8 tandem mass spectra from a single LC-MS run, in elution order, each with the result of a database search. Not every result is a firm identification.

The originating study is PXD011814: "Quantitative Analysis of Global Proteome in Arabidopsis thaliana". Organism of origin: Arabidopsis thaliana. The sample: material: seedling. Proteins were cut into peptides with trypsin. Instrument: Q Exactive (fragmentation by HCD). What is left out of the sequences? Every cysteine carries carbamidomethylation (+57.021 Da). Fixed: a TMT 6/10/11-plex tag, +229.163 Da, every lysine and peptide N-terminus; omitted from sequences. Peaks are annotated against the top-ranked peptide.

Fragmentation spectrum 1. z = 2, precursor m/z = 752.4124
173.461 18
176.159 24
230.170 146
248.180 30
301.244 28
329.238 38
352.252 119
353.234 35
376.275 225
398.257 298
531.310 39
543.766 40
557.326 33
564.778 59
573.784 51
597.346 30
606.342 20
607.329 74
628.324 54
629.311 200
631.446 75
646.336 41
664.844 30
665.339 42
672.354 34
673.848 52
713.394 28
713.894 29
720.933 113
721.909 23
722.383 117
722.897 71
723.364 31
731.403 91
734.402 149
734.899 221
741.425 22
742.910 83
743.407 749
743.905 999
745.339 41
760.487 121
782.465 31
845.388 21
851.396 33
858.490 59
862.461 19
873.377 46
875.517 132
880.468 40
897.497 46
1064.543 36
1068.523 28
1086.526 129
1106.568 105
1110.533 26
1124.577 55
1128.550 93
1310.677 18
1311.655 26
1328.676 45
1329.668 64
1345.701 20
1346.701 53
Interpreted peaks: [(743.905, "p-NH3^2"), (743.407, "p-H2O^2"), (376.275, "y1"), (629.311, "b3"), (230.170, "whole tag"), (875.517, "y5"), (760.487, "y4"), (1128.550, "b7"), (631.446, "y3"), (858.490, "y5-NH3"), (564.778, "b7^2"), (873.377, "b5"), (329.238, "b1"), (301.244, "a1"), (1110.533, "b7-H2O"), (845.388, "a5")]
What it could be:
#1 VYDDEVRK with a sodium ion in place of a proton (+21.982 Da) (unlocalised)	0.90

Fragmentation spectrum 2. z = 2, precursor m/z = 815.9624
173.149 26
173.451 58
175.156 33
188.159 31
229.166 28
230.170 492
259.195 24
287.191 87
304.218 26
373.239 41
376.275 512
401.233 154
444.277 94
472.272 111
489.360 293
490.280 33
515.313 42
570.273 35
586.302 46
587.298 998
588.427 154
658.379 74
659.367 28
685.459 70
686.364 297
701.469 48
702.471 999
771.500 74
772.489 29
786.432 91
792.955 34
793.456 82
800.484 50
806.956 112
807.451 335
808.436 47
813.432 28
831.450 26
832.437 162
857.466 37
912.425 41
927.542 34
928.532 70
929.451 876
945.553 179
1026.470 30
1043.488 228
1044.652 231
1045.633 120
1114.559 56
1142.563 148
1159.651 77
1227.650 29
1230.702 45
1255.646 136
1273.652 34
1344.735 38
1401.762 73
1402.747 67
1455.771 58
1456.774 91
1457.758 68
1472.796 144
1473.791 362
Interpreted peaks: [(702.471, "y4"), (587.298, "b4"), (929.451, "b7"), (376.275, "y1"), (230.170, "whole tag"), (807.451, "p-NH3^2"), (686.364, "b5"), (489.360, "y2"), (1043.488, "b8"), (945.553, "y6"), (401.233, "b2"), (588.427, "y3"), (1142.563, "b9"), (1255.646, "b10"), (806.956, "p-H2O^2"), (472.272, "b3"), (444.277, "a3"), (287.191, "b1"), (1159.651, "y8"), (928.532, "y6-NH3"), (912.425, "b7-NH3"), (373.239, "a2"), (1344.735, "y10"), (570.273, "b4-NH3"), (1026.470, "b8-NH3"), (1227.650, "a10"), (259.195, "a1")]
What it could be:
#1 GNADVQN[Deamidated]NVLK	0.99
Modified residues: deamidation on N7; Precursor mass error: +0.7 ppm; Matched intensity: 72%

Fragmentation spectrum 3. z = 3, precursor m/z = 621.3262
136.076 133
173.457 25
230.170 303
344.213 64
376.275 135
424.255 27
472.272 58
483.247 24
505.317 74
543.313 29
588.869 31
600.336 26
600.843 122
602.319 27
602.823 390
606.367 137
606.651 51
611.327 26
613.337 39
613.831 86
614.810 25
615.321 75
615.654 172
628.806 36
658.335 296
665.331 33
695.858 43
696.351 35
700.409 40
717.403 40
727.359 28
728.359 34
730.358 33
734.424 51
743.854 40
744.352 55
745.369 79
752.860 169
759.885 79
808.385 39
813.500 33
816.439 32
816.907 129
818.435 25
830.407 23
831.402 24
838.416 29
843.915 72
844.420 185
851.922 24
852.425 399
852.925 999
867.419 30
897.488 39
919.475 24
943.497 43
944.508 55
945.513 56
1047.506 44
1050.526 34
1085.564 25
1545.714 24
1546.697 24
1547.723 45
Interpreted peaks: -
What it could be: no reliable match

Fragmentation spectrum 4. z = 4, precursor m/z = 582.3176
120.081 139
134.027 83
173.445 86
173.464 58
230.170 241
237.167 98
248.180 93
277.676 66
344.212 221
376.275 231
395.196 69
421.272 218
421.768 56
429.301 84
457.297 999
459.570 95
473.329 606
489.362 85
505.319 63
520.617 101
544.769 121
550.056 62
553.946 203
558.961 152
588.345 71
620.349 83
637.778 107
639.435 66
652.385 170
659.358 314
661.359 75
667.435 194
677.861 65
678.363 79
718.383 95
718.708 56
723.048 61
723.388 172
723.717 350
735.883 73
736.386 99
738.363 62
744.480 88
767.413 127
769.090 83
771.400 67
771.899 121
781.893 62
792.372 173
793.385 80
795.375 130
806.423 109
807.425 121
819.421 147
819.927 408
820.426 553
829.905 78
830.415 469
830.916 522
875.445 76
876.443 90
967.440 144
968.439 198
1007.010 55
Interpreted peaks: [(457.297, "b2"), (830.916, "y10^2 iso1"), (830.415, "y10^2"), (230.170, "whole tag"), (344.212, "b1"), (553.946, "y10^3"), (667.435, "b4"), (652.385, "y3"), (120.081, "imm. F"), (767.413, "y4"), (429.301, "a2"), (620.349, "y6^2"), (678.363, "y7^2 iso1"), (639.435, "a4"), (677.861, "y7^2"), (505.319, "y2"), (781.893, "y9^2")]
What it could be:
#1 NLPIPADDKDDFKE + a sodium ion in place of a proton (+21.982 Da) (site open)	0.90

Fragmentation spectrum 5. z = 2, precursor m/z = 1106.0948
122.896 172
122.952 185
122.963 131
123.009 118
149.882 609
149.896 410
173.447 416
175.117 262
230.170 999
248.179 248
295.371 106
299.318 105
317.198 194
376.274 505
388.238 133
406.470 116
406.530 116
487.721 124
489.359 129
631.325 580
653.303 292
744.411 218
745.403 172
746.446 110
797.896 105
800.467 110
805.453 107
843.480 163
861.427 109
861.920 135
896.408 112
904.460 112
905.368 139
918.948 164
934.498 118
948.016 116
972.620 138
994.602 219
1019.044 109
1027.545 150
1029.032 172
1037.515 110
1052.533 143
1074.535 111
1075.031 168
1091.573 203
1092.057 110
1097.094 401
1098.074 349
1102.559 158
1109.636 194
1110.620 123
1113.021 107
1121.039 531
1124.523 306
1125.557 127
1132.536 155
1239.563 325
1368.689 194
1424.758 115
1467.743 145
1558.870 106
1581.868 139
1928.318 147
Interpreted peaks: [(230.170, "whole tag"), (631.325, "b5"), (376.274, "y1"), (1097.094, "p-H2O^2"), (1239.563, "b11"), (744.411, "b6"), (317.198, "b1"), (1109.636, "y7"), (843.480, "b7"), (1102.559, "b10"), (972.620, "y6"), (388.238, "b2"), (489.359, "y2"), (948.016, "y16^2")]
What it could be:
#1 SAGADIVGSDDLIEQIK, carrying a sodium ion in place of a proton (+21.982 Da) at an undetermined site	0.90

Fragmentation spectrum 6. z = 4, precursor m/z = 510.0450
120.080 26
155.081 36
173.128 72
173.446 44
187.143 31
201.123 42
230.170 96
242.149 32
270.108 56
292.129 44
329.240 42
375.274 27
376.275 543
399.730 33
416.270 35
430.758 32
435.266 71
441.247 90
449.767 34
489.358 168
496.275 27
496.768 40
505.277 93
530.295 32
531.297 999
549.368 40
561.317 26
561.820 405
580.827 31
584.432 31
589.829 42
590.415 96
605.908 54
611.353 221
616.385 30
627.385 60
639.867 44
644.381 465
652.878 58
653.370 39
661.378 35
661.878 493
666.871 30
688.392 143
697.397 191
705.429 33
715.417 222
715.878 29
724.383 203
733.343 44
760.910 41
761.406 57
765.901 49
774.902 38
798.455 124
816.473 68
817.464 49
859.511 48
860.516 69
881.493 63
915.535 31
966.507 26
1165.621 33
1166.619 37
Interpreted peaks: [(531.297, "b3"), (376.275, "y1"), (661.878, "y10^2"), (644.381, "b4"), (561.820, "y8^2"), (715.417, "b5"), (611.353, "y9^2"), (697.397, "y11^2"), (489.358, "y2"), (688.392, "y11-H2O^2"), (798.455, "b6-H2O"), (230.170, "whole tag"), (505.277, "y7^2"), (441.247, "y6^2"), (173.128, "int(TV-CO)"), (816.473, "b6"), (881.493, "y6"), (652.878, "y10-H2O^2"), (329.240, "b1"), (201.123, "int(TV)"), (496.768, "y7-NH3^2"), (653.370, "y10-NH3^2"), (155.081, "int(PG)"), (416.270, "b2"), (242.149, "int(LQ)"), (915.535, "b7"), (616.385, "a4"), (496.275, "y7-H2O^2")]
What it could be:
#1 VSDIATVLQPGDTLK with a sodium ion in place of a proton (+21.982 Da) (unlocalised)	0.90

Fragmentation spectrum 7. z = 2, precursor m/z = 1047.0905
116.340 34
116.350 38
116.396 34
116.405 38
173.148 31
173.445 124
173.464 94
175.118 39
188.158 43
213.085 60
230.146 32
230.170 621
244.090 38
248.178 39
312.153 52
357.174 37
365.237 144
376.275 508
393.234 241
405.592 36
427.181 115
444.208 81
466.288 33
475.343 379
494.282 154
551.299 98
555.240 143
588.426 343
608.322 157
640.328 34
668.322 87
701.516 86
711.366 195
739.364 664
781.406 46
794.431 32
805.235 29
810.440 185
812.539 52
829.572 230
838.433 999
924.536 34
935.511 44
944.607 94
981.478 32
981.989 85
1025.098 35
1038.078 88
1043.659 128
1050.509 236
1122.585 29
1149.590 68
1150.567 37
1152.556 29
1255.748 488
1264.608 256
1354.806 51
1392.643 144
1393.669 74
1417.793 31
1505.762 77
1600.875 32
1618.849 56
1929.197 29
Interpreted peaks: [(838.433, "b6"), (739.364, "b5"), (230.170, "whole tag"), (376.275, "y1"), (1255.748, "y9"), (475.343, "y2"), (588.426, "y3"), (1264.608, "b10"), (393.234, "b1"), (1050.509, "b8"), (829.572, "y5"), (711.366, "a5"), (810.440, "a6"), (608.322, "b4"), (494.282, "b2"), (365.237, "a1"), (555.240, "int(PDVN[Deamidated]Q)"), (1043.659, "y7"), (427.181, "int(PDVN[Deamidated])"), (551.299, "b3"), (944.607, "y6"), (1038.078, "p-H2O^2"), (668.322, "int(PDVN[Deamidated]QI)"), (701.516, "y4"), (1505.762, "b12"), (1149.590, "b9"), (213.085, "int(PD)"), (1618.849, "b13"), (312.153, "int(VPD)"), (812.539, "y5-NH3"), (1354.806, "y10"), (244.090, "int(N[Deamidated]Q)"), (357.174, "int(N[Deamidated]QI)"), (466.288, "a2")]
What it could be:
#1 YTGGMVPDVN[Deamidated]QIIVK	0.99
Modified residues: deamidation on N10; Precursor mass error: +1.0 ppm; Matched intensity: 83%; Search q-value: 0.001

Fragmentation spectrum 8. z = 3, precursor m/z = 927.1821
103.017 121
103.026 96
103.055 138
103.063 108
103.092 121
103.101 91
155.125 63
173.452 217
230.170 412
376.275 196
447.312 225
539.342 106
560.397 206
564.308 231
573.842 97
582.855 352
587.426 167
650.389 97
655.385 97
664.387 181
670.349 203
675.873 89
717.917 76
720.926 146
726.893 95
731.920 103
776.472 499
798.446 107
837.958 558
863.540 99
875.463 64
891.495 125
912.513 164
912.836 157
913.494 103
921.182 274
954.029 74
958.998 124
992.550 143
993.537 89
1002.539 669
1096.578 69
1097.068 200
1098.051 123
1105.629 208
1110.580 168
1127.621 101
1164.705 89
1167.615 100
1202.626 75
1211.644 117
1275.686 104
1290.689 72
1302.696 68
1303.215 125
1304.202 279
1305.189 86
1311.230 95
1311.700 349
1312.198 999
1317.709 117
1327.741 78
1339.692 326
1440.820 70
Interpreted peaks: [(1002.539, "b13^2"), (837.958, "b10^2"), (776.472, "y5"), (230.170, "whole tag"), (582.855, "b6^2"), (1339.692, "y10"), (921.182, "p-H2O^3"), (447.312, "y2"), (1105.629, "y8"), (560.397, "y3"), (670.349, "y10^2"), (1097.068, "y17^2"), (376.275, "y1"), (664.387, "b7^2"), (1110.580, "b15^2"), (587.426, "b1"), (720.926, "b8^2"), (992.550, "y7"), (891.495, "y6"), (958.998, "y15^2"), (539.342, "b5^2"), (863.540, "b3"), (573.842, "b6-H2O^2"), (655.385, "b7-H2O^2"), (726.893, "y11^2"), (1164.705, "b6"), (993.537, "b13-H2O^2"), (1202.626, "b17^2")]
What it could be:
#1 KFETLSYLPDLTDSELAK plus a sodium ion in place of a proton (+21.982 Da), site not determined	0.90